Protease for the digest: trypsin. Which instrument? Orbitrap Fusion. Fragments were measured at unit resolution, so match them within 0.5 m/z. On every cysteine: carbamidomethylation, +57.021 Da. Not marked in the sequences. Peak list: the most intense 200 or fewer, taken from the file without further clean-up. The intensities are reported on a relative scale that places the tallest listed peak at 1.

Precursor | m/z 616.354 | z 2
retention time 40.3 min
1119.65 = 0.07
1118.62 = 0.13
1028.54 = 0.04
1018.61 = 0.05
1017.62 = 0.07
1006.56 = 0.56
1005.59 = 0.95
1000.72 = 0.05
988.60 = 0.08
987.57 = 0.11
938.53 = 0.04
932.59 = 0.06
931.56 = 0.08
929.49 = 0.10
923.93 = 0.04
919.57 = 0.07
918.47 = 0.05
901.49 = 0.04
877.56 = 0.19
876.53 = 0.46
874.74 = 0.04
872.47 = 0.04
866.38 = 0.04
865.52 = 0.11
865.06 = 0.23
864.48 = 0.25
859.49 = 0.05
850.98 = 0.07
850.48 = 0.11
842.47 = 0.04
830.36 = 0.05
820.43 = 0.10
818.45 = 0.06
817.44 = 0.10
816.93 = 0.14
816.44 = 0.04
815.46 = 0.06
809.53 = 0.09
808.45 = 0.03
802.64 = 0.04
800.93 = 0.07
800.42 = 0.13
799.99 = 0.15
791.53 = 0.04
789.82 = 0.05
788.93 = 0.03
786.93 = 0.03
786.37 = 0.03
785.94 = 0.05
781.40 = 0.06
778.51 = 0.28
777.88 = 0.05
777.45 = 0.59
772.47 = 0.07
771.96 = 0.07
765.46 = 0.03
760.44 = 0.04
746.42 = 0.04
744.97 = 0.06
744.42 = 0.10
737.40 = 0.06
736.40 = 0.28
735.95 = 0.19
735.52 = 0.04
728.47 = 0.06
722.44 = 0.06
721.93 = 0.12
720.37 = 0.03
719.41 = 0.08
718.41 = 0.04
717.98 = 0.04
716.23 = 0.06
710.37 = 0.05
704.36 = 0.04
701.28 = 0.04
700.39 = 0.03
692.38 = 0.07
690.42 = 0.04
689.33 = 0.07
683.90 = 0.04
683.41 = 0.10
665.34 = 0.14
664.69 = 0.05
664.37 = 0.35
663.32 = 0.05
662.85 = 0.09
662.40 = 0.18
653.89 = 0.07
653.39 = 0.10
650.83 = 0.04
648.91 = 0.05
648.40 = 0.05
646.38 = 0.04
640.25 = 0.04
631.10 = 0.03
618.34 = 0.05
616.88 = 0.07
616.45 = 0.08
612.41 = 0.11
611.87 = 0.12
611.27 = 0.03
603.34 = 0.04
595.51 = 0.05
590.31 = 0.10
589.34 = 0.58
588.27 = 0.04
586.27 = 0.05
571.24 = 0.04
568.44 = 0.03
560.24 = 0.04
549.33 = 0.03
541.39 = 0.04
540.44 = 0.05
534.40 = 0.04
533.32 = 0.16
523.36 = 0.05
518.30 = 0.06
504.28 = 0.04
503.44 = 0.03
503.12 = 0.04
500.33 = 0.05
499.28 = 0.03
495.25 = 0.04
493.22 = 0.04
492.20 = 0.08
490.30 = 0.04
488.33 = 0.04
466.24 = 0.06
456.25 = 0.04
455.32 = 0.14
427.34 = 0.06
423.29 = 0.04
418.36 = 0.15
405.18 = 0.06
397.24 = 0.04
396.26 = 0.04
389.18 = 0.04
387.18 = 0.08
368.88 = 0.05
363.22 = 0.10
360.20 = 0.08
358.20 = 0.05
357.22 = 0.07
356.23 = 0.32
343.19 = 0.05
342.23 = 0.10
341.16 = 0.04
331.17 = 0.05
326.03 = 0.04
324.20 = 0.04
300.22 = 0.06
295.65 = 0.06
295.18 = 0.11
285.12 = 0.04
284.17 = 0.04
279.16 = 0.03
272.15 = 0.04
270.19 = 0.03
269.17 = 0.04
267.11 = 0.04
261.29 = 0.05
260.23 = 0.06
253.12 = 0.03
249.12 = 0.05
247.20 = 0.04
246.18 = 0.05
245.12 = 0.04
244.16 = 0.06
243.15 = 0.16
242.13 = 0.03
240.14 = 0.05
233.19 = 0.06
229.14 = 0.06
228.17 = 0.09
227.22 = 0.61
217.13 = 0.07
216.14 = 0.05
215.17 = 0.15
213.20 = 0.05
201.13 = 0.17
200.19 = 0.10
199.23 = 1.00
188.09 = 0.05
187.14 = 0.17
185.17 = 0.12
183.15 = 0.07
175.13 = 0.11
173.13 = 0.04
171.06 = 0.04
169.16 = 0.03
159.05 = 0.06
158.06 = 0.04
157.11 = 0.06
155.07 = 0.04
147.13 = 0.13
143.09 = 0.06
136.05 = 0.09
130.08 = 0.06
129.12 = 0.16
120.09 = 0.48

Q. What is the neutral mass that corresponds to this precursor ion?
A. The expression (m/z − 1.00728) × 2 evaluates to 1230.693 Da.

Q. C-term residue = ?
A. Lysine [K].

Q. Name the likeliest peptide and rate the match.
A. LLEVLMDSALK
Estimated confidence: 99%

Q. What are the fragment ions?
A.
m/z 129.12: y(1)-H2O
m/z 147.13: y(1)
m/z 199.23: a(2)
m/z 227.22: b(2)
m/z 260.23: y(2)
m/z 331.17: y(3)
m/z 356.23: b(3)
m/z 357.22: b(3)+i
m/z 418.36: y(4)
m/z 427.34: a(4)
m/z 455.32: b(4)
m/z 456.25: b(4)+i
m/z 533.32: y(5)
m/z 534.40: y(5)+i
m/z 568.44: b(5)
m/z 646.38: y(6)-H2O
m/z 664.37: y(6)
m/z 777.45: y(7)
m/z 876.53: y(8)
m/z 877.56: y(8)+i
m/z 901.49: b(8)
m/z 987.57: y(9)-H2O
m/z 988.60: y(9)-H2O+i
m/z 1005.59: y(9)
m/z 1006.56: y(9)+i
m/z 1118.62: y(10)
m/z 1119.65: y(10)+i

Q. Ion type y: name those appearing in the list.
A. y1, y2, y3, y4, y5, y6, y7, y8, y9 and y10.

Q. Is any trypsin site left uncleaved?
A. It has none.

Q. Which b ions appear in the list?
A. b2, b3, b4, b5 and b8.